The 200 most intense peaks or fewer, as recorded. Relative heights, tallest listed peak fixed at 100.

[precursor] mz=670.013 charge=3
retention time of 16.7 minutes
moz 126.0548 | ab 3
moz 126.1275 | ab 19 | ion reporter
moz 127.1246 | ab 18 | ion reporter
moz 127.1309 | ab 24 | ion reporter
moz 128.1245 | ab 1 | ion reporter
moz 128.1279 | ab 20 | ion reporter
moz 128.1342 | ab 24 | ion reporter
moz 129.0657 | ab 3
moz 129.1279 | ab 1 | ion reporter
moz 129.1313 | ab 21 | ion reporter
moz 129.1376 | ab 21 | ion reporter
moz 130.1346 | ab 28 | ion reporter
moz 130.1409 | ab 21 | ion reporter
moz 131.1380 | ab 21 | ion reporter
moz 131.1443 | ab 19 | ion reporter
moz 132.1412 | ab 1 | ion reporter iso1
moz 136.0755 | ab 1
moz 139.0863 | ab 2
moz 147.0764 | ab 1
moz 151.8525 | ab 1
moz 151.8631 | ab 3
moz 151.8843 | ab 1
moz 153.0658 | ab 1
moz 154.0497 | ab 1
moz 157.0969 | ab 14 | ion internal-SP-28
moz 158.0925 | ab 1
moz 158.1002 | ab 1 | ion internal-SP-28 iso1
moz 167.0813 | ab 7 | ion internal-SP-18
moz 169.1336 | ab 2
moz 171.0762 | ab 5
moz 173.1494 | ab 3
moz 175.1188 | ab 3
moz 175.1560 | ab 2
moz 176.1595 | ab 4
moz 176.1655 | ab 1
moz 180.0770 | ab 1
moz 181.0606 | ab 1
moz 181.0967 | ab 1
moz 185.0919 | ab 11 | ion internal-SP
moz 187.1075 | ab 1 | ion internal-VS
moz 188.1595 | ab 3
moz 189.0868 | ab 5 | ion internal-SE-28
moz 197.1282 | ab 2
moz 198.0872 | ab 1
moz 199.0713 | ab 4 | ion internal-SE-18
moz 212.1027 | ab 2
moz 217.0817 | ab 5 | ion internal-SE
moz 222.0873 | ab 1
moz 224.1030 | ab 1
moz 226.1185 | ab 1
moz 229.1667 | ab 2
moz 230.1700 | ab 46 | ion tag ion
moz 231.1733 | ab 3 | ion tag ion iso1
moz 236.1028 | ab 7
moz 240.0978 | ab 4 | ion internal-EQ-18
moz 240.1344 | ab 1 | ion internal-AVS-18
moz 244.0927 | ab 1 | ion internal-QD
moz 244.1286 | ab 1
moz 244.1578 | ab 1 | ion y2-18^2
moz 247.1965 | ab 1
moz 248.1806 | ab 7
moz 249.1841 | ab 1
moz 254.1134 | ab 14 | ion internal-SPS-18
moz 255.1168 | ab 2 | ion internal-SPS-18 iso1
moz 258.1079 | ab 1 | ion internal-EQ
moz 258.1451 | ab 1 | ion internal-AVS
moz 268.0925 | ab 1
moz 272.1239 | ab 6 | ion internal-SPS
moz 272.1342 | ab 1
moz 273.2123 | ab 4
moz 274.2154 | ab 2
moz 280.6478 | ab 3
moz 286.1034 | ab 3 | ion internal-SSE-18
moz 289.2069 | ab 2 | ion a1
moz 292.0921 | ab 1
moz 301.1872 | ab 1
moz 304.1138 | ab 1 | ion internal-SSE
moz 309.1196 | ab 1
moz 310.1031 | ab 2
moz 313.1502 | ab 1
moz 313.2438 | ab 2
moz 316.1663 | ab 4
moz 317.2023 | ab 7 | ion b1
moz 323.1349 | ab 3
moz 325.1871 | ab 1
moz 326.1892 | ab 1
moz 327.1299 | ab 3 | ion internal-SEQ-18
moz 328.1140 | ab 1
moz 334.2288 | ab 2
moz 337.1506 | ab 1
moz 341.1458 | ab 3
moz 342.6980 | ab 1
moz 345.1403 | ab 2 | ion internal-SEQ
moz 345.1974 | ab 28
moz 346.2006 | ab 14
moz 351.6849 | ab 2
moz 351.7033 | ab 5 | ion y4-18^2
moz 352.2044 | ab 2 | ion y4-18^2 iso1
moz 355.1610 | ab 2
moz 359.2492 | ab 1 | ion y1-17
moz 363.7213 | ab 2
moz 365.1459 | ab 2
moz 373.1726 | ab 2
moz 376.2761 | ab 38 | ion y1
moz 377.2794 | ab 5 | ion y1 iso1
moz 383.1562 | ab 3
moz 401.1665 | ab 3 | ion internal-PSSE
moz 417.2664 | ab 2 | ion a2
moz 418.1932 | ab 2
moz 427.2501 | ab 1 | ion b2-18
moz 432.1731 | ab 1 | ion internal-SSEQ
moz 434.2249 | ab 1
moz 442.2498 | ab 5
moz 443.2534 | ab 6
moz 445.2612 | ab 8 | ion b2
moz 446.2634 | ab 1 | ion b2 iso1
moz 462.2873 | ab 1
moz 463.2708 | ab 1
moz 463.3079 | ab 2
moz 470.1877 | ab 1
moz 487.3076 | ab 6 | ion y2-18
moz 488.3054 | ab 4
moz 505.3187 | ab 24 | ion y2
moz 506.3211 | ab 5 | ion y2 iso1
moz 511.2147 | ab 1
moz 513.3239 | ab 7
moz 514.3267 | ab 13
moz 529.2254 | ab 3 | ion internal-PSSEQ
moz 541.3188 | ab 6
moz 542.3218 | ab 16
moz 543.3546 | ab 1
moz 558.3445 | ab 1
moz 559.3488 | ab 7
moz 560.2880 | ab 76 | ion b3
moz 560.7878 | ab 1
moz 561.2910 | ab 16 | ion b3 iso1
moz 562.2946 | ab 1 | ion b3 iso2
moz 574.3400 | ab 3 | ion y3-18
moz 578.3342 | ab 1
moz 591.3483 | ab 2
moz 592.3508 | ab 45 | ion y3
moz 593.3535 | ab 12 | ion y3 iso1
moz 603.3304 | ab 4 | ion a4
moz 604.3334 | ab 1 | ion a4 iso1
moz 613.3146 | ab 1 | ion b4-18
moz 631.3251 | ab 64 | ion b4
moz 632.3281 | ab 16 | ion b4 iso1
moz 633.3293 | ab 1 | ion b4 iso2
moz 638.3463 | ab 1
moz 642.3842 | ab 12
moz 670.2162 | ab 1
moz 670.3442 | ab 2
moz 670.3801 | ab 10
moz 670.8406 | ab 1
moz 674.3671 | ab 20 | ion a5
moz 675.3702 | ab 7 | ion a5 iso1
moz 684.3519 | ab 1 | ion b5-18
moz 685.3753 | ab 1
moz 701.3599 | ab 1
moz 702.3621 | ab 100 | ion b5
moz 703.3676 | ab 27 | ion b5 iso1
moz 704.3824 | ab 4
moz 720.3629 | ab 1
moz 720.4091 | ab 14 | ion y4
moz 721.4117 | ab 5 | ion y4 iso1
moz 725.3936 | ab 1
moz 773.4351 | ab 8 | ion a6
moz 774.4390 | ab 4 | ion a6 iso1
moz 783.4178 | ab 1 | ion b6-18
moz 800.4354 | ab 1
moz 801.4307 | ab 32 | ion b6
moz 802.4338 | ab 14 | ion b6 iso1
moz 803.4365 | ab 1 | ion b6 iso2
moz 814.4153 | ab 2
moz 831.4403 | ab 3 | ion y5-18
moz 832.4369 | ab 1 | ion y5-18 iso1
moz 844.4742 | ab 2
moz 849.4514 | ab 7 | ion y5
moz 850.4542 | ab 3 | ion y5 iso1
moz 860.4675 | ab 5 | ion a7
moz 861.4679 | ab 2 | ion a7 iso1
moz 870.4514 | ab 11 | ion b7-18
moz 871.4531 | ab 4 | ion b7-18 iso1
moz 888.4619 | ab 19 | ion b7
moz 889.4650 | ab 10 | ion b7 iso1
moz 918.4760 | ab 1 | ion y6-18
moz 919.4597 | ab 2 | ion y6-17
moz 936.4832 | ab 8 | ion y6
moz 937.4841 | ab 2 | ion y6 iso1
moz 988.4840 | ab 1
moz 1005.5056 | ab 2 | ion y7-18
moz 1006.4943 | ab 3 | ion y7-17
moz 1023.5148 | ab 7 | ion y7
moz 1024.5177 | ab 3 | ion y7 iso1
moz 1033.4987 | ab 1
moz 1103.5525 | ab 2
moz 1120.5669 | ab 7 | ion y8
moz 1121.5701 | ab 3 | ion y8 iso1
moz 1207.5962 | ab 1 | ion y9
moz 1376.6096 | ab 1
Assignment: [TMT6plex]-SQDAAVSPSSEQSEK[TMT6plex] 99%
PTMs: a TMT 6/10/11-plex tag on the N-terminus and a TMT 6/10/11-plex tag on K15 | Monoisotopic mass: 2007.0162 Da | Bonds covered: 14 of 14 | Neutral mass: 2007.017 Da

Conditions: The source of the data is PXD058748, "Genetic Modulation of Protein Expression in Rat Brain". In terms of species, the sample is from Rattus norvegicus. Sample details: material: whole brain. Protein digestion was performed with trypsin. Instrument: Orbitrap Fusion; fragmentation: HCD.